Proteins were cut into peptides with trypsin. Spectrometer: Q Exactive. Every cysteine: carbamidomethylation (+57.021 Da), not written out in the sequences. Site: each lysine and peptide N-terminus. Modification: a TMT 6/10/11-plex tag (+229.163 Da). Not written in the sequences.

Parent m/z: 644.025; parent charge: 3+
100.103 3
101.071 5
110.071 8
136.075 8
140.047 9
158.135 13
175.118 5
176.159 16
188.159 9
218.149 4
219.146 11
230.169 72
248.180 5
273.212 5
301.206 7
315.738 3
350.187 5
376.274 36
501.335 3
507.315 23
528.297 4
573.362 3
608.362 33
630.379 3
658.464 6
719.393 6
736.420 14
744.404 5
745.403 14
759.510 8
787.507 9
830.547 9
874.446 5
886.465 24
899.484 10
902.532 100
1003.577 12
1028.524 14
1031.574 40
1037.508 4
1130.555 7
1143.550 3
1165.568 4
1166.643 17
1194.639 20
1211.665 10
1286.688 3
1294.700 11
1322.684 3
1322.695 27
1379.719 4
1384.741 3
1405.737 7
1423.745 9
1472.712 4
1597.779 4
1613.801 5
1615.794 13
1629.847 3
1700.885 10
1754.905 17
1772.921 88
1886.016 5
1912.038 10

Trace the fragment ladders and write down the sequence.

Precursor neutral mass is 1929.053 Da (m/z 644.025, charge state 3+).

The y series goes from the C-terminus, and its starting value is water plus a proton (19.018):
y1 376.274: +357.256 = K(+229.16)
y2 507.315: +131.041 = M
y3 608.362: +101.047 = T
y4 736.420: +128.058 = Q
y5 899.484: +163.064 = Y
y6 1028.524: +129.040 = E
y7 1143.550: +115.026 = D
y9 1629.847: +486.297 = a gap that fits E + K(+229.16) (order open)
Final y -> MH+: 300.21 = A with the terminal +229.16

The b ladder begins at 1.007 (a proton) and is read from the N-terminus:
b1 301.206: +300.199 = A with the terminal +229.16
b2 658.464: +357.258 = K(+229.16)
b3 787.507: +129.043 = E
b4 902.532: +115.025 = D
b5 1031.574: +129.042 = E
b6 1194.639: +163.065 = Y
b7 1322.695: +128.056 = Q
b8 1423.745: +101.050 = T
Interval from the last b ion to the full peptide (MH+ less H2O): 488.30 = a gap that fits K(+229.16) + M (order open)

Peptide matched to the spectrum: AKEDEYQTMK, computed mass 1929.049 Da.

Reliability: near certain
Identified fragments: [(101.071, "imm Q"), (136.075, "imm Y"), (230.169, "intact tag"), (273.212, "a(1)"), (301.206, "b(1)"), (376.274, "y(1)"), (507.315, "y(2)"), (608.362, "y(3)"), (658.464, "b(2)"), (719.393, "y(4)-17"), (736.420, "y(4)"), (759.510, "a(3)"), (787.507, "b(3)"), (899.484, "y(5)"), (902.532, "b(4)"), (1003.577, "a(5)"), (1028.524, "y(6)"), (1031.574, "b(5)"), (1143.550, "y(7)"), (1166.643, "a(6)"), (1194.639, "b(6)"), (1294.700, "a(7)"), (1322.695, "b(7)"), (1405.737, "b(8)-18"), (1423.745, "b(8)"), (1629.847, "y(9)")]